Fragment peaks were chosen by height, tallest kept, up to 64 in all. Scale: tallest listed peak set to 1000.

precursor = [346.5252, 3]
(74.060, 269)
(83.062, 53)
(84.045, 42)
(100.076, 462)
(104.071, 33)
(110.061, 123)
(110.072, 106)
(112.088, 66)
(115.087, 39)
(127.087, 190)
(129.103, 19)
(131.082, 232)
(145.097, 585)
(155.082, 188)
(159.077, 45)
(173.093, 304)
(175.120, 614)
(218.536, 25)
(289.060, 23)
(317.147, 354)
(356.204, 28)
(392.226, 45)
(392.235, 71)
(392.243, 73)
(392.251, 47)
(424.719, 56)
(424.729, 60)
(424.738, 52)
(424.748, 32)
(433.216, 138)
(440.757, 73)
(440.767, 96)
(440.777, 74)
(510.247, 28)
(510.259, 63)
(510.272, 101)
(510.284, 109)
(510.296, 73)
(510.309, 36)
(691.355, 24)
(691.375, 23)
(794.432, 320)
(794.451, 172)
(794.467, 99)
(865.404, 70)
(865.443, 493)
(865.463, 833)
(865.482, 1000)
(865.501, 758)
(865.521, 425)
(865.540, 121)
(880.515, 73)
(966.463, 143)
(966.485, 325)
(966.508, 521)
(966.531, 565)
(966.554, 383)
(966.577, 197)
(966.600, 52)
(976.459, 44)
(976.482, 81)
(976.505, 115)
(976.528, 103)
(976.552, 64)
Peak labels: 175.12 (y1 +R) | 510.28 (y4 +PTH) | 794.43 (y6 +QR) | 865.48 (y7 +A) | 966.53 (y8 +T) | 173.09 (b2 +AT) | 424.73 (y7-NH3^2+) | 155.08 (b2-H2O) | 145.10 (a2) | 356.20 (int AQR) | 74.06 (imm. T) | 84.05 (imm. Q-NH3) | 110.07 (imm. H) | 112.09 (imm. R-NH3)
Best hit: ATAQRPTHR (confidence 95%)
PTMs: none
Chemical formula: C42H72N18O13
Precursor mass error: +1.1 ppm
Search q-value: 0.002
Source protein: KAT8 regulatory NSL complex subunit 1 (KANSL1, Q7Z3B3)
Observed mass: 1036.554 Da
Residues whose order the peaks leave open: Q4-R5, P6-H8

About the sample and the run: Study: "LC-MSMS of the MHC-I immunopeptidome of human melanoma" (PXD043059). The sample derives from Homo sapiens. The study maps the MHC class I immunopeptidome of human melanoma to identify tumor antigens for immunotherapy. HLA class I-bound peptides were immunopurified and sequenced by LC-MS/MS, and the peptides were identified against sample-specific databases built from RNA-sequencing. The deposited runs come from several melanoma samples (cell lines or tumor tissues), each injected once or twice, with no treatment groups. Experimental condition: extract: MHC class I immunoprecipitated peptides. The samples were not digested with a protease. Source instrument: orbitrap.